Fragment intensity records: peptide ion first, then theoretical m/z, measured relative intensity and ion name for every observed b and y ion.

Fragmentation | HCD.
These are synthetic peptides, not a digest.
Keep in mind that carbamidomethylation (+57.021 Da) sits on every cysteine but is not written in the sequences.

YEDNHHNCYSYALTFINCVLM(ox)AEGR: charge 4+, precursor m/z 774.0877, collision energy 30
1065.482, int 27 = y9;
958.389, int 28 = b15²⁺;
951.439, int 21 = y8;
884.855, int 40 = b14²⁺;
834.331, int 38 = b13²⁺;
791.408, int 35 = y7;
777.789, int 100 = b12²⁺;
768.314, int 8 = b18³⁺;
742.270, int 16 = b11²⁺;
692.340, int 82 = y6;
660.739, int 20 = b10²⁺;
617.223, int 5 = b9²⁺;
579.255, int 38 = y5;
535.691, int 5 = b8²⁺;
533.244, int 5 = y9²⁺;
432.220, int 30 = y4;
361.183, int 8 = y3;
346.673, int 16 = y6²⁺;
232.140, int 31 = y2;
175.119, int 9 = y1

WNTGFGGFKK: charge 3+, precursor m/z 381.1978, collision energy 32
841.457, int 5 = y8;
740.409, int 38 = y7;
683.388, int 22 = y6;
536.319, int 100 = y5;
479.298, int 24 = y4;
478.253, int 1 = y9²⁺;
459.199, int 3 = b4;
422.276, int 13 = y3;
421.232, int 7 = y8²⁺;
402.177, int 4 = b3;
370.708, int 8 = y7²⁺;
342.197, int 13 = y6²⁺;
301.130, int 7 = b2;
275.208, int 38 = y2;
268.663, int 24 = y5²⁺;
240.152, int 18 = y4²⁺;
211.642, int 6 = y3²⁺;
147.113, int 33 = y1

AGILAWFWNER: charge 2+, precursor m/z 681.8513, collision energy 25
1188.584, int 1 = b10;
1121.553, int 26 = y8;
1059.541, int 1 = b9;
1008.469, int 78 = y7;
945.498, int 2 = b8;
937.432, int 100 = y6;
759.419, int 6 = b7;
751.352, int 58 = y5;
646.333, int 4 = y10²⁺;
617.822, int 2 = y9²⁺;
612.350, int 14 = b6;
604.284, int 30 = y4;
561.280, int 9 = y8²⁺;
504.738, int 2 = y7²⁺;
469.219, int 7 = y6²⁺;
426.271, int 24 = b5;
418.204, int 11 = y3;
355.234, int 19 = b4;
304.162, int 3 = y2;
242.150, int 40 = b3;
175.119, int 3 = y1